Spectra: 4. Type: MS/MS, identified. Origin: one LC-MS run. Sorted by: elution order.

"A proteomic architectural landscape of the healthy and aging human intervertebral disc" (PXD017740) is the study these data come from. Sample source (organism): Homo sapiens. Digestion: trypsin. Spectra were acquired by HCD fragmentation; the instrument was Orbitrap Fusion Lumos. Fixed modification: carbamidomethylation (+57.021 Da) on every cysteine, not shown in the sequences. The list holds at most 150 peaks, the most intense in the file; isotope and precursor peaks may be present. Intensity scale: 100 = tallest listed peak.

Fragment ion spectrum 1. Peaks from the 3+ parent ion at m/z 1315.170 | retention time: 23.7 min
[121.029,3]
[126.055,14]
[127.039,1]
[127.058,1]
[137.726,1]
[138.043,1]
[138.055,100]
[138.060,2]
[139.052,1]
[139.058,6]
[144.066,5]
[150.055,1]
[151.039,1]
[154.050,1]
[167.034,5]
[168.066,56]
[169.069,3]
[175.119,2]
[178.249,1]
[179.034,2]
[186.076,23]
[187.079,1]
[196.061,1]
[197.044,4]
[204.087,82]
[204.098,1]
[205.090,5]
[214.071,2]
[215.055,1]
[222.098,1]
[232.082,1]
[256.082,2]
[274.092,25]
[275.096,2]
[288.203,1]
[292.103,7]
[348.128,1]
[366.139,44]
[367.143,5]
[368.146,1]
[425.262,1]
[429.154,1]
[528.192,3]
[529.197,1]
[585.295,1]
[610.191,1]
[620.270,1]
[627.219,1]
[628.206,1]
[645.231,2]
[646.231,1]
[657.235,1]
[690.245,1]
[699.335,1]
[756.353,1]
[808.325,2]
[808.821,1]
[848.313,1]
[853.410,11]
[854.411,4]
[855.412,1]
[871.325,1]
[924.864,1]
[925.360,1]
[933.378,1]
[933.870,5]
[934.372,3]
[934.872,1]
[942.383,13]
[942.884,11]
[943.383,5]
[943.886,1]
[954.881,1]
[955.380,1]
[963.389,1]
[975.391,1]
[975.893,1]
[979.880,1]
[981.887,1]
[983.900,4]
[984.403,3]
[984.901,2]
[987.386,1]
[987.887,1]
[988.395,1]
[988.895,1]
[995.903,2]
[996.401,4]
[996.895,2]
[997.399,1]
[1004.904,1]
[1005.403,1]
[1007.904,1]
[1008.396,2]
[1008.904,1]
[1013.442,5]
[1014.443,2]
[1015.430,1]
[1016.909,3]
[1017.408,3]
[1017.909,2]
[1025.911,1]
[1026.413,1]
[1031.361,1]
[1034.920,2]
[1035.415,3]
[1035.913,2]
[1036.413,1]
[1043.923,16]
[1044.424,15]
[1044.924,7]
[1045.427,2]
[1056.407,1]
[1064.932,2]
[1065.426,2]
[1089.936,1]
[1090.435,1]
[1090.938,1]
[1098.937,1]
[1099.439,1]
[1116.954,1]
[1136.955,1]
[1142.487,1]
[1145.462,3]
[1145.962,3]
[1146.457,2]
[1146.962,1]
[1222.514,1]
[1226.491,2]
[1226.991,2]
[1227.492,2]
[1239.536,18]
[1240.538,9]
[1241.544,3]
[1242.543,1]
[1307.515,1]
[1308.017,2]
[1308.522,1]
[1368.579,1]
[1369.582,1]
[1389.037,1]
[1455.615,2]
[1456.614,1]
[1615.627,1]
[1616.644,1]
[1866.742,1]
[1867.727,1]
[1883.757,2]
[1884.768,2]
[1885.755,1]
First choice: GPNCSEPECPGNCHLR carrying about 2060 Da of N-glycan of unsettled composition (prob. 90%)
Fragment assignments: ox HexNAc fragment (138.06), ox HexNAc fragment+i (139.06), ox HexNAc fragment (144.07), ox HexNAc-2H2O (168.07), ox HexNAc-2H2O+i (169.07), y1 (175.12), ox HexNAc-H2O (186.08), ox HexNAc-H2O+i (187.08), ox HexNAc (204.09), ox HexNAc+i (205.09), ox NeuAc-H2O (274.09), ox NeuAc-H2O+i (275.10), y2 (288.20), ox NeuAc (292.10), ox HexHexNAc (366.14), ox HexHexNAc+i (367.14), ox HexHexNAc+2i (368.15), b4 (429.15), ox Hex2HexNAc (528.19), ox Hex2HexNAc+i (529.20), y4 (585.30), b6-NH3 (628.21), b6 (645.23), b6+i (646.23), y13(2+) (808.33), y13(2+)+i (808.82), y7 (853.41), y7+i (854.41), y7+2i (855.41), Y0(2+) (942.38), Y0(2+)+i (942.88), Y0(2+)+2i (943.38), Y0(2+)+3i (943.89), y8 (1013.44), y8+i (1014.44), Y1(2+) (1043.92), Y1(2+)+i (1044.42), Y1(2+)+2i (1044.92), Y1(2+)+3i (1045.43), Y2(2+) (1145.46), Y2(2+)+i (1145.96), Y2(2+)+2i (1146.46), Y2(2+)+3i (1146.96), Y3(2+) (1226.49), Y3(2+)+i (1226.99), Y3(2+)+2i (1227.49), y10 (1239.54), y10+i (1240.54), y10+2i (1241.54), y10+3i (1242.54), Y4(2+) (1307.52), Y4(2+)+i (1308.02), Y4(2+)+2i (1308.52), y11 (1368.58), y11+i (1369.58), y12 (1455.62), y12+i (1456.61), Y0 (1883.76), Y0+i (1884.77)

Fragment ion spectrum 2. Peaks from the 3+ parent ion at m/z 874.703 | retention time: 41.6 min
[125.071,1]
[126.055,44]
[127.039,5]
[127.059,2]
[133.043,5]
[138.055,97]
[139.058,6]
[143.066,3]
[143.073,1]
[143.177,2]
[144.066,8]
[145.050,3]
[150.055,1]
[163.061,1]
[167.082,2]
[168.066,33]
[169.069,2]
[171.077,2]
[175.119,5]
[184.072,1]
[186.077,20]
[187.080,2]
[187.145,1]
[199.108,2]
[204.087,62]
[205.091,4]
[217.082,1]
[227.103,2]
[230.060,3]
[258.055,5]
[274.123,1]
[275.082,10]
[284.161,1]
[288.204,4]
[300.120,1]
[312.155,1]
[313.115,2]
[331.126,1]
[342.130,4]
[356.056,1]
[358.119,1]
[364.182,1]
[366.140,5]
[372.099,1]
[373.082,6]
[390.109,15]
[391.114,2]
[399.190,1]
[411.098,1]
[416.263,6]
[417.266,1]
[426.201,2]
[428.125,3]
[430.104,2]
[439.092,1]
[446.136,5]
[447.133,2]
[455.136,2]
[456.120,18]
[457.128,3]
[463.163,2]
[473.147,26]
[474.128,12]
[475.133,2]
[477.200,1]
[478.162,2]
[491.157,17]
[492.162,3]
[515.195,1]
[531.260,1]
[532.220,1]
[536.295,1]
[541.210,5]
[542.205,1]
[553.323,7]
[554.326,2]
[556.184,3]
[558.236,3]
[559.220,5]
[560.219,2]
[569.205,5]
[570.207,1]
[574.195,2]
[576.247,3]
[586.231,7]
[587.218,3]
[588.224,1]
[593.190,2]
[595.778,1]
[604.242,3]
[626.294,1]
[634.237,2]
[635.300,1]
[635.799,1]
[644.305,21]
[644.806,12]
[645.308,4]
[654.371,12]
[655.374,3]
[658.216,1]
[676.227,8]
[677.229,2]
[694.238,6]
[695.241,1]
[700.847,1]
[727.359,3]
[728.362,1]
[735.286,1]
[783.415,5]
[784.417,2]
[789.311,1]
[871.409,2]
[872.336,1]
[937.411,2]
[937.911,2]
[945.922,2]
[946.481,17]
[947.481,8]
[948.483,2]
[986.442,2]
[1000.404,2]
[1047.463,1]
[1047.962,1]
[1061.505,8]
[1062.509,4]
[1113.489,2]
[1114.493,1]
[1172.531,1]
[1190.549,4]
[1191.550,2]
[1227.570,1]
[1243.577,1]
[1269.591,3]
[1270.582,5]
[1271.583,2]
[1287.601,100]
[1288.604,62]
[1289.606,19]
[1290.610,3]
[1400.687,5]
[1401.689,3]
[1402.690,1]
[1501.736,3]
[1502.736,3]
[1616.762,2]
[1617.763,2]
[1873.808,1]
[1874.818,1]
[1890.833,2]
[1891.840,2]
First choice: CN(+730.26)DTIPEDYETHQLR picked at isotope +1 (prob. 90%)
Share of listed intensity explained: 78%
Fragment assignments: a1 (133.04), ox HexNAc fragment (138.06), ox HexNAc fragment+i (139.06), ox HexNAc fragment (144.07), ox HexNAc-2H2O (168.07), ox HexNAc-2H2O+i (169.07), y1 (175.12), ox HexNAc-H2O (186.08), ox HexNAc-H2O+i (187.08), internal PE-CO (199.11), ox HexNAc (204.09), ox HexNAc+i (205.09), internal DT (217.08), internal PE (227.10), b2-NH3 (258.06), b2 (275.08), y2 (288.20), internal NDT-H2O (313.12), internal NDT (331.13), internal PED (342.13), ox HexHexNAc (366.14), b3-H2O (372.10), b3-NH3 (373.08), b3 (390.11), b3+i (391.11), y3 (416.26), y3+i (417.27), a4 (463.16), b4-H2O (473.15), b4-NH3 (474.13), b4-NH3+i (475.13), b4 (491.16), b4+i (492.16), y8(2+) (531.26), y4-NH3 (536.30), y4 (553.32), y4+i (554.33), a5 (576.25), b5-H2O (586.23), b5-NH3 (587.22), b5-NH3+i (588.22), b5 (604.24), internal PEDYE (634.24), y10-H2O(2+) (635.30), y10-H2O(2+)+i (635.80), y10(2+) (644.31), y10(2+)+i (644.81), y10(2+)+2i (645.31), y5 (654.37), y5+i (655.37), y11(2+) (700.85), internal PEDYET (735.29), y6 (783.42), y6+i (784.42), Y0(2+) (945.92), y7 (946.48), y7+i (947.48), y7+2i (948.48), Y1(2+) (1047.46), Y1(2+)+i (1047.96), y8 (1061.51), y8+i (1062.51), y9 (1190.55), y9+i (1191.55), y10-H2O (1269.59), y10-NH3 (1270.58), y10-NH3+i (1271.58), y10 (1287.60), y10+i (1288.60), y10+2i (1289.61), y10+3i (1290.61), y11 (1400.69), y11+i (1401.69), y11+2i (1402.69), y12 (1501.74), y12+i (1502.74), y13 (1616.76), y13+i (1617.76), Y0 (1890.83), Y0+i (1891.84)

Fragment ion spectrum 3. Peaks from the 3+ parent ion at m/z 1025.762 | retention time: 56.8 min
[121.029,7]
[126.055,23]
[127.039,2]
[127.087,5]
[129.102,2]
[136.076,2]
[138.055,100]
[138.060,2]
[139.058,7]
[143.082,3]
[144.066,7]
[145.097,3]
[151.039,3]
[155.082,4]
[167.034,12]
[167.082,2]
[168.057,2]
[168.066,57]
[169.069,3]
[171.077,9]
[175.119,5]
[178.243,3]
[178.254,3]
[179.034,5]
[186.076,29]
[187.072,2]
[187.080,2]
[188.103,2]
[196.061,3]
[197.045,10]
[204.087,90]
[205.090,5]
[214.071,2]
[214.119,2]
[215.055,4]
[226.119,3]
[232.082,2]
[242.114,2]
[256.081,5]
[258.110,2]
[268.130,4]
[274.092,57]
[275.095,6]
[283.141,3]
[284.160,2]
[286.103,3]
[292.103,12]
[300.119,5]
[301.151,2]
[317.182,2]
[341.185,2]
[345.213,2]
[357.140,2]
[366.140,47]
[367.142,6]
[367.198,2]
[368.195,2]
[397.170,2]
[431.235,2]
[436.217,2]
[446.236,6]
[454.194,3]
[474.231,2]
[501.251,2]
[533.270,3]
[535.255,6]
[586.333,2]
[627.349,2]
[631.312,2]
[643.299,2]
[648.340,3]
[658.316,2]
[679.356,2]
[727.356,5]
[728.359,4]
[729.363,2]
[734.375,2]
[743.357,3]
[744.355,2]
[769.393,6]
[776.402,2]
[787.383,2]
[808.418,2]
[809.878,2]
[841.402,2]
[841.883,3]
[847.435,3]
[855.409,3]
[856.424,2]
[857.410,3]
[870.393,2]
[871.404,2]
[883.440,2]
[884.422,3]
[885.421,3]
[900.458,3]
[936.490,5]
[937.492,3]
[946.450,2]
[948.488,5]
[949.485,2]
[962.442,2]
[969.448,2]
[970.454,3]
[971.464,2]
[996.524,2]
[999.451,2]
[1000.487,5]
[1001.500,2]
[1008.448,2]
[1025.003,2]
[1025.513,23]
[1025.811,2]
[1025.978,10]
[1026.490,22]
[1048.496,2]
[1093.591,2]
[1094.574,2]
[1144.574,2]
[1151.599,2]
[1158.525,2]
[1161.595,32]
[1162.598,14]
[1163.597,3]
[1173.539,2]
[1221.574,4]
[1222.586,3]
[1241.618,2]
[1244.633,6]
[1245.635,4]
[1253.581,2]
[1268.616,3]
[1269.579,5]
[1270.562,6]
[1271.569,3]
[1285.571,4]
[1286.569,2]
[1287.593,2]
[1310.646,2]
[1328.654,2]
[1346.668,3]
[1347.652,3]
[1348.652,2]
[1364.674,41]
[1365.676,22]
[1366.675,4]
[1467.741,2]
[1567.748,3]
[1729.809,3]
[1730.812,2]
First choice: N(+1913.68)VTAQICIDK (prob. 90%)
Share of listed intensity explained: 60%
Fragment assignments: y1-H2O (129.10), ox HexNAc fragment (138.06), ox HexNAc fragment+i (139.06), ox HexNAc fragment (144.07), ox HexNAc-2H2O (168.07), ox HexNAc-2H2O+i (169.07), ox HexNAc-H2O (186.08), ox HexNAc-H2O+i (187.08), ox HexNAc (204.09), ox HexNAc+i (205.09), b2 (214.12), y4(2+) (268.13), ox NeuAc-H2O (274.09), ox NeuAc-H2O+i (275.10), internal TAQ-H2O (283.14), ox NeuAc (292.10), internal TAQ (301.15), ox HexHexNAc (366.14), ox HexHexNAc+i (367.14), y4 (535.26), b6 (627.35), y5-NH3 (631.31), y5 (648.34), y6 (776.40), b7 (787.38), y7 (847.44), b8 (900.46), y8 (948.49), y8+i (949.49), Y0 (1161.60), Y0+i (1162.60), Y0+2i (1163.60), Y1 (1364.67), Y1+i (1365.68), Y1+2i (1366.68), Y2 (1567.75), Y3 (1729.81), Y3+i (1730.81)

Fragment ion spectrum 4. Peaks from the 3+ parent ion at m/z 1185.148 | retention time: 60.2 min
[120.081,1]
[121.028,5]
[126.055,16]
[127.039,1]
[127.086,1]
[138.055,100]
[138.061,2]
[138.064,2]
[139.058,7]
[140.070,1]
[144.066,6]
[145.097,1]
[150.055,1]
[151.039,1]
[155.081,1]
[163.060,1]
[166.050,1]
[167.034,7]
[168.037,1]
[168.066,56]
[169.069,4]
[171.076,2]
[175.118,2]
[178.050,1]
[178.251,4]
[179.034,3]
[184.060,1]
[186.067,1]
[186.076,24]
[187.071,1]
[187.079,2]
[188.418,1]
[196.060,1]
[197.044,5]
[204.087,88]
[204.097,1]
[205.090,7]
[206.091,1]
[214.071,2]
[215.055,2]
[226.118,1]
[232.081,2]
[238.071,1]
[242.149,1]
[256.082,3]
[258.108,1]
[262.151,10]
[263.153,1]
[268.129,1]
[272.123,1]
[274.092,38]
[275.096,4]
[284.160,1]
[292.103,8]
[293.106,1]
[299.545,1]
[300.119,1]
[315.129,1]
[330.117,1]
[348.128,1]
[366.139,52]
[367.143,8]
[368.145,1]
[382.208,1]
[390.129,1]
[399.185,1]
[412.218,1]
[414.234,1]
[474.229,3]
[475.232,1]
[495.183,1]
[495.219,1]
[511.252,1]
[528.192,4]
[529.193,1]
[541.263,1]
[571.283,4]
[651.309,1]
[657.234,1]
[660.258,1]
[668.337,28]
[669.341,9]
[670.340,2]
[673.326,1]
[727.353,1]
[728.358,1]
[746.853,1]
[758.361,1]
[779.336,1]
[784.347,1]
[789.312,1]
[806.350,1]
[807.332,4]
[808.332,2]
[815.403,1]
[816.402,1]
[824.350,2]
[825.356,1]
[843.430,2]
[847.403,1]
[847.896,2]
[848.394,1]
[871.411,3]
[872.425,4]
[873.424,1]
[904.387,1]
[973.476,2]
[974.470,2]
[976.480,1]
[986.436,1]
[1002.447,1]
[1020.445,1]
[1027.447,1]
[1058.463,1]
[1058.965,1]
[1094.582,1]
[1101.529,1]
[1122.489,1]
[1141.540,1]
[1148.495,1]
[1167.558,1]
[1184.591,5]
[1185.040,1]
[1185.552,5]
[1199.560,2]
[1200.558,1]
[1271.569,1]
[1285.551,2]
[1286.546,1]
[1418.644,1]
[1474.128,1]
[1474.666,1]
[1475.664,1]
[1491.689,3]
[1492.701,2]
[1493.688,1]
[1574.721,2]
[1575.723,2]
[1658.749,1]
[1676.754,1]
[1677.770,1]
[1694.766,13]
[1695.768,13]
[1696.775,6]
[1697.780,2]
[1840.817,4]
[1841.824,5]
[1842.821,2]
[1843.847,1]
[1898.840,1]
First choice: FEN(+2059.73)QTGFPPPDSR picked at isotope +2 (prob. 90%)
Share of listed intensity explained: 78%
Fragment assignments: ox HexNAc fragment (138.06), ox HexNAc fragment+i (139.06), ox HexNAc fragment (144.07), ox HexNAc-2H2O (168.07), ox HexNAc-2H2O+i (169.07), y1 (175.12), ox HexNAc-H2O (186.08), ox HexNAc-H2O+i (187.08), ox HexNAc (204.09), ox HexNAc+i (205.09), y2 (262.15), y2+i (263.15), ox NeuAc-H2O (274.09), ox NeuAc-H2O+i (275.10), ox NeuAc (292.10), ox NeuAc+i (293.11), internal PDS (300.12), ox HexHexNAc (366.14), ox HexHexNAc+i (367.14), ox HexHexNAc+2i (368.15), y4 (474.23), y4+i (475.23), ox Hex2HexNAc (528.19), ox Hex2HexNAc+i (529.19), y5 (571.28), y6-NH3 (651.31), y6 (668.34), y6+i (669.34), y6+2i (670.34), b7-NH3 (807.33), b7-NH3+i (808.33), y7 (815.40), y7+i (816.40), b7 (824.35), b7+i (825.36), Y1(2+) (847.90), Y1(2+)+i (848.39), y8 (872.43), y8+i (873.42), y9 (973.48), Y0 (1491.69), Y0+i (1492.70), Y1 (1694.77), Y1+i (1695.77), Y1+2i (1696.78), Y1+3i (1697.78), Y1+Fuc (1840.82), Y1+Fuc+i (1841.82), Y1+Fuc+2i (1842.82)